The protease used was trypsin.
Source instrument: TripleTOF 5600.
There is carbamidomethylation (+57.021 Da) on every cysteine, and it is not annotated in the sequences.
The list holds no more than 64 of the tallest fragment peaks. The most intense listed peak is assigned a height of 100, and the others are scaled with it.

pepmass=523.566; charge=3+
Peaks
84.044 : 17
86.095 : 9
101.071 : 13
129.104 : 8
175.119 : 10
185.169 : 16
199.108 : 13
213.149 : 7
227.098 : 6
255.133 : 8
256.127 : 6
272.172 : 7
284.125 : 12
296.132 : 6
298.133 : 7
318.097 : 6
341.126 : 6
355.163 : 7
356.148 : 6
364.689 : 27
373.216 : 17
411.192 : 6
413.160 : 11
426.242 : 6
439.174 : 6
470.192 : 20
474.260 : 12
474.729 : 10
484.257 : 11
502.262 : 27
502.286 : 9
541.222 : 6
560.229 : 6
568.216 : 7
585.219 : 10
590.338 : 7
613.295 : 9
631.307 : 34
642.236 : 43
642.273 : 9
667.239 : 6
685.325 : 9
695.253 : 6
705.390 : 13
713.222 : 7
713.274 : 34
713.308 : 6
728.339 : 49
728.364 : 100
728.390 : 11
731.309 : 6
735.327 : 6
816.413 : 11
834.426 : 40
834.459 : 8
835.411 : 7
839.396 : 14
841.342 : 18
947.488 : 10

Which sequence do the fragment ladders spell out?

The precursor has m/z 523.566 and charge 3+, which gives a neutral mass of 1567.676 Da.

Take water plus a proton (19.018) as the start and read the y series from the C-terminus:
y1 175.119: +156.101 = R
y2 272.172: +97.053 = P
y3 373.216: +101.044 = T
y4 502.262: +129.046 = E
y5 631.307: +129.045 = E
y6 728.364: +97.057 = P
From: last y ion; to: whole peptide (MH+); difference: 840.32 = an unread stretch

Series: b; read from: N-terminus; start: a proton (1.007):
b 284.125: +283.118 = a gap that may be P + W (this step gives no order)
b 413.160: +129.035 = E
b 470.192: +57.032 = G
b 585.219: +115.027 = D
b 642.236: +57.017 = G
b 713.274: +71.038 = A
b 841.342: +128.068 = Q

Together the steps give [gap 283.118]EGDGAQPEETPR, with each open stretch written as its mass.

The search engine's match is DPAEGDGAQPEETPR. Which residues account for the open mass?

DPA weighs 283.117, for the gap of 283.118.
Calculated mass 1567.675 Da; observed 1567.676 Da.

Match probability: 99%
Peak identities: imm E-H2O at 84.044, imm Q at 101.071, y1 at 175.119, internal TP at 199.108, a3 at 256.127, y2 at 272.172, b3 at 284.125, internal QPE at 355.163, internal PEE at 356.148, y6++ at 364.689, y3 at 373.216, b4 at 413.160, b5 at 470.192, y4-H2O at 484.257, y4 at 502.262, b6 at 585.219, y5-H2O at 613.295, y5 at 631.307, b7 at 642.236, b8-H2O at 695.253, b8 at 713.274, y6 at 728.364, y7-NH3 at 839.396, b9 at 841.342